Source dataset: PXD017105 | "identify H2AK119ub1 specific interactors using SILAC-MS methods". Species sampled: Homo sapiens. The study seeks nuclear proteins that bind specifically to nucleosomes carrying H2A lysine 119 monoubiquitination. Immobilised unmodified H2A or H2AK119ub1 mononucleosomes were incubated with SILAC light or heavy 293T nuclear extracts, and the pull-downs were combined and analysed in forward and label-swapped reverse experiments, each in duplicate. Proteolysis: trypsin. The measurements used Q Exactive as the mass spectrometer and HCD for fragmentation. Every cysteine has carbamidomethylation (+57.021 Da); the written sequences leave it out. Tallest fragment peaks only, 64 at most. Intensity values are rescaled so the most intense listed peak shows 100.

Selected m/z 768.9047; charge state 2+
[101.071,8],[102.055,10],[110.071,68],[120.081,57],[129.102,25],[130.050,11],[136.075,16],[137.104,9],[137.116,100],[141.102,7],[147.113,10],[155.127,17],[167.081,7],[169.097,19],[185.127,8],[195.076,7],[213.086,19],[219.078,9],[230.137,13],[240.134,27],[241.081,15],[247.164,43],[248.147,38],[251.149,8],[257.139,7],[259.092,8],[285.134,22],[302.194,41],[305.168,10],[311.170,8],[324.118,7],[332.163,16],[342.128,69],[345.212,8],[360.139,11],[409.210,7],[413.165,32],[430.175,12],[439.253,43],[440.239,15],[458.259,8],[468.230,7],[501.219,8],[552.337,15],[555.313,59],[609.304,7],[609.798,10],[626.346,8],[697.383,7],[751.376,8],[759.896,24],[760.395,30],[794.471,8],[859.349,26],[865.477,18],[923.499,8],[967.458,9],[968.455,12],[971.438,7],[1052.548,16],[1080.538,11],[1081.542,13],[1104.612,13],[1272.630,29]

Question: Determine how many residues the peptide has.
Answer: 12 residues long.

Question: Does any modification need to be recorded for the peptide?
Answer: Yes, namely a heavy SILAC label on K2 and a heavy SILAC label on K12.

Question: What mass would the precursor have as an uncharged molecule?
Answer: (m/z − 1.00728) × 2 = 1535.795 Da.

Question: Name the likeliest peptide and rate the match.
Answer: {"QK[Label:13C(6)15N(2)]GYEEEIIHFK[Label:13C(6)15N(2)]": 0.99}

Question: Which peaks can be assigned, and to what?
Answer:
  101.071 a_1
  102.055 imm E
  110.071 imm H
  120.081 imm F
  136.075 imm Y
  137.116 y_1-H2O
  155.127 y_1
  241.081 internal-EE-H2O
  247.164 b_2-H2O
  248.147 b_2-NH3
  251.149 internal-IH
  257.139 internal-HF-CO
  259.092 internal-EE
  285.134 internal-HF
  302.194 y_2
  305.168 b_3-NH3
  439.253 y_3
  468.230 b_4-NH3
  501.219 internal-EEEI
  552.337 y_4
  609.304 b_10-H2O^2
  609.798 b_10-NH3^2
  759.896 parent-H2O^2
  760.395 parent-NH3^2
  794.471 y_6
  923.499 y_7
  967.458 b_8-H2O
  1052.548 y_8
  1080.538 b_9-H2O
  1081.542 b_9-H2O+i
  1272.630 y_10